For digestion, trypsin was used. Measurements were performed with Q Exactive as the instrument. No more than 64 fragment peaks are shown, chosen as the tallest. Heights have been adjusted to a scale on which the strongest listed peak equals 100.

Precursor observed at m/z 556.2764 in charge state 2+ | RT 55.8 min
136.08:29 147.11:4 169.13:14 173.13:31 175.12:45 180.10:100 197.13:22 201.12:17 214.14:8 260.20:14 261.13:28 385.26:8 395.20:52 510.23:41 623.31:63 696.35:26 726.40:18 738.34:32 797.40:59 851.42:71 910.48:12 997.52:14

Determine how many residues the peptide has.
Residues: 9.

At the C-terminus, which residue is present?
That is arginine (R).

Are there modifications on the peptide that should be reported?
The answer is yes: oxidation on M2 and deamidation on N6.

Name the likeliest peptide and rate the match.
LM[Oxidation]LDIN[Deamidated]GYR (confidence 0.99)

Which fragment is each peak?
Y immonium 136.08; y_1 175.12; b_2-CH4SO 197.13; b_2 261.13; y_3 395.20; y_4 510.23; y_5 623.31; y_6 738.34; y_7 851.42

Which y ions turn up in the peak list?
y1, y3, y4, y5, y6 and y7.

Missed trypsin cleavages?
No, none.

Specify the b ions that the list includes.
b2.

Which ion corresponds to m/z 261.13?
The ion observed at m/z 261.13 is b_2. It represents the first 2 residues (LM), charge 1+.